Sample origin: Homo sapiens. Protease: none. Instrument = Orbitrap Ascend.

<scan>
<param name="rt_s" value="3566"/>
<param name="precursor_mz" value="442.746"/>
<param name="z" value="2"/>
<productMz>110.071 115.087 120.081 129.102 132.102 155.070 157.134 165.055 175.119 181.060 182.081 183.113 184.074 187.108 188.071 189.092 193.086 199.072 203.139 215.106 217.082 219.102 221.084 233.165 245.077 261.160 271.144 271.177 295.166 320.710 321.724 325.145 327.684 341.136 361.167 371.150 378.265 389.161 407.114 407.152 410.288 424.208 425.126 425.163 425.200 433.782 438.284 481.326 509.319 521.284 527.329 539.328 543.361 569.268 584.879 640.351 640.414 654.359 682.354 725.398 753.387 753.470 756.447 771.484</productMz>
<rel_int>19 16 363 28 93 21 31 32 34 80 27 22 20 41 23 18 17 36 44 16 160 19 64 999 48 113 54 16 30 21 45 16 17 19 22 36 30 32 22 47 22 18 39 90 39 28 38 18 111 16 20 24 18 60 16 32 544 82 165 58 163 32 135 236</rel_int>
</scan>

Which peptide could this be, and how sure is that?
DEPRAIAL (0.99)

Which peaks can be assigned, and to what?
y_1 = 132.102, y_2 = 203.139, y_5 = 543.361, y_6 = 640.414, y_6++ = 320.710, b_2 = 245.077, b_5 = 569.268, b_6 = 682.354, b_7 = 753.387, a_2 = 217.082, a_6 = 654.359, a_7 = 725.398, int PRAI = 438.284, int PRAIA = 509.319

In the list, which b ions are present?
b2, b5, b6 and b7.